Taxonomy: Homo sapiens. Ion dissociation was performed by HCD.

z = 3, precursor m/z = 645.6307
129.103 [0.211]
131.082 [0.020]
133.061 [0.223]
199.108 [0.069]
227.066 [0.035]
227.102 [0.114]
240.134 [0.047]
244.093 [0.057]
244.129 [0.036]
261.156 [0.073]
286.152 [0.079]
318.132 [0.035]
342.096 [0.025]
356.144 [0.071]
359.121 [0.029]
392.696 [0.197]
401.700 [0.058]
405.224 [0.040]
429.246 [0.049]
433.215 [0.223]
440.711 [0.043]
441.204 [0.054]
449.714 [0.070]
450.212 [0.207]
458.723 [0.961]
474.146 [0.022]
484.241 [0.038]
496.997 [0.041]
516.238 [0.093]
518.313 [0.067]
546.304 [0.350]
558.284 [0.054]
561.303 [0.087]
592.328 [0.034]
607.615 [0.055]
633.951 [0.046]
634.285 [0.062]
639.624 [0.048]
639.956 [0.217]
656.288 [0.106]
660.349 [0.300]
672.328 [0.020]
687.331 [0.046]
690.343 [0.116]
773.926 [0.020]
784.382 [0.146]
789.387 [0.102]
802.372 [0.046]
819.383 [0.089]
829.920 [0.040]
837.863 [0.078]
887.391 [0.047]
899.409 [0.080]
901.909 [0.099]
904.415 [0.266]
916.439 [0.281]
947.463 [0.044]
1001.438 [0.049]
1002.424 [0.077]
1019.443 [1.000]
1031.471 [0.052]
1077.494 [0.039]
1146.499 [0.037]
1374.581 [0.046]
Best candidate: REFLNEDDPEEKGDKN
Conf.: firm
Mods: none
Theoretical neutral mass: 1933.8654 Da
Precursor error: +2.5 ppm
Share of listed intensity explained: 82%
Bonds covered: 12 of 15
Species: Homo sapiens
Precursor neutral mass: 1933.870 Da
Matched peaks:
y2++	131.082
y1	133.061
internal PE-CO	199.108
internal PE	227.102
internal NE	244.093
y2-NH3	244.129
y2	261.156
b2	286.152
internal PEE	356.144
internal NED	359.121
a3	405.224
internal KGDK	429.246
b3	433.215
y8-H2O++	449.714
y8-NH3++	450.212
y8++	458.723
internal NEDD	474.146
internal PEEK	484.241
y9++	516.238
a4	518.313
b4	546.304
y5	561.303
parent-H2O+++	639.624
parent-NH3+++	639.956
internal PEEKGD	656.288
b5	660.349
y6-H2O	672.328
y6	690.343
b6	789.387
y7	819.383
b14++	837.863
b7-NH3	887.391
y8-NH3	899.409
b15++	901.909
b7	904.415
y8	916.439
b8-H2O	1001.438
b8-NH3	1002.424
b8	1019.443
y9	1031.471
y10	1146.499
b11	1374.581